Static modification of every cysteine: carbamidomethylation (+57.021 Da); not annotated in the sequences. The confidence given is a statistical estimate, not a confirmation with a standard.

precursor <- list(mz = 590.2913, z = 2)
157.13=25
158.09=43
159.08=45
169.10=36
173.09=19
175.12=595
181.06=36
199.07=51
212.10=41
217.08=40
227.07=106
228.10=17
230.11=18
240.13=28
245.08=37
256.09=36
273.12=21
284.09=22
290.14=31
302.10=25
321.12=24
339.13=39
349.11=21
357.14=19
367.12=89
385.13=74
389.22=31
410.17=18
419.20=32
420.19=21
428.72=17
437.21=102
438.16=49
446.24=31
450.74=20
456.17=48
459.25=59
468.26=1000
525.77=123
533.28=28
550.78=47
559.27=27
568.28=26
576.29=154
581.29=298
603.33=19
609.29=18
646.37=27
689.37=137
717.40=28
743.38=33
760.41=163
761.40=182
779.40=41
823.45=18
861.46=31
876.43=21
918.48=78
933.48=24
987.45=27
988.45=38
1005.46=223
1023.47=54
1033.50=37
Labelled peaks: 175.12 is y1 +R, 290.14 is y2 +D, 437.21 is y3 +F, 389.22 is y6^2 +AIR, 468.26 is y8^2 +GT, 525.77 is y9^2 +D, 245.08 is b2 +ED, 302.10 is b3 +G, 1005.46 is b9, 158.09 is y1-NH3, 273.12 is y2-NH3, 419.20 is y3-H2O, 420.19 is y3-NH3, 576.29 is y4-NH3, 689.37 is y5-NH3, 760.41 is y6-NH3, 861.46 is y7-NH3, 918.48 is y8-NH3, 459.25 is y8-H2O^2, 1033.50 is y9-NH3, 227.07 is b2-H2O, 284.09 is b3-H2O, 385.13 is b4-H2O, 456.17 is b5-H2O, 987.45 is b9-H2O, 217.08 is a2, 581.29 is precursor-H2O^2, 159.08 is internal GT, 173.09 is internal TA, 212.10 is internal GTA-H2O, 230.11 is internal GTA
Proposed peptides:
1) EDGTAIRFDR: 0.99
Modifications: none
Chemical formula: C49H78N16O18
Theoretical neutral mass: 1178.5680 Da
Bonds covered: 7 of 9
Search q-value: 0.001
Protein: Large ribosomal subunit protein uL14 (rplN, Q5LW48)
Position in protein: 72-81
Order taken from the database: A5-R7

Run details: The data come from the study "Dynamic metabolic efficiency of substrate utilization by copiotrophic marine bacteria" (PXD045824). The study covers Alteromonas macleodii and Ruegeria pomeroyi DSS-3. Sample conditions: strain: DSS-3; material: cells; medium: glucose + acetate. Peptides were produced with trypsin as the protease. Instrument | Orbitrap Fusion.